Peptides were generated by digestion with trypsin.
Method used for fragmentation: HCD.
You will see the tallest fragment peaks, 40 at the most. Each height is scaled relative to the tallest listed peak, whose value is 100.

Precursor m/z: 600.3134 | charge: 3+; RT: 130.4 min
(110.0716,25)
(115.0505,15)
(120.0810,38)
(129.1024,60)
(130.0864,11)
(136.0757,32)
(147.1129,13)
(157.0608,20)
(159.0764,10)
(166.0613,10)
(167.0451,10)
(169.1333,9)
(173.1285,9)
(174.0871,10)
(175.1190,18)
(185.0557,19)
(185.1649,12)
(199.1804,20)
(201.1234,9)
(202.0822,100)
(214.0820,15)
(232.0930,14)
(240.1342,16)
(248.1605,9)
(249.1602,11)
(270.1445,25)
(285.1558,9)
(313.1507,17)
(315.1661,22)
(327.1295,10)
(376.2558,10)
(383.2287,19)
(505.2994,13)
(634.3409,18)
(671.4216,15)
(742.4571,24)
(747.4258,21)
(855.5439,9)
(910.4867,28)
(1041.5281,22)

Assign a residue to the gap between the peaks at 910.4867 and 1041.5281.
The gap equals 131.0414 and corresponds to methionine (M), which has a residue mass of 131.0405.

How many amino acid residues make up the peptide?
It contains 16 residues.

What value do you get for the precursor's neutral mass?
Subtract 1.00728 from the m/z and multiply the result by 3: 1797.918 Da.

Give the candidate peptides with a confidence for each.
1. SNLISGSVMYIEEKTK, probability 99%

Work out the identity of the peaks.
147.1129 y(1) +K, 248.1605 y(2) +T, 376.2558 y(3) +K, 505.2994 y(4) +E, 634.3409 y(5) +E, 747.4258 y(6) +I, 910.4867 y(7) +Y, 1041.5281 y(8) +M, 202.0822 b(2) +SN, 315.1661 b(3) +L, 129.1024 y(1)-H2O, 130.0864 y(1)-NH3, 185.0557 b(2)-NH3, 174.0871 a(2), 173.1285 IS-CO internal, 201.1234 IS internal, 214.0820 SGS-H2O internal, 232.0930 SGS internal, 136.0757 imm Y

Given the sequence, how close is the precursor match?
m/z calculated: 600.3134. Resulting error: +0.1 ppm.

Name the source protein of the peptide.
Prenylcysteine oxidase 1 (PCYOX1, Q9UHG3), residues 267 to 282.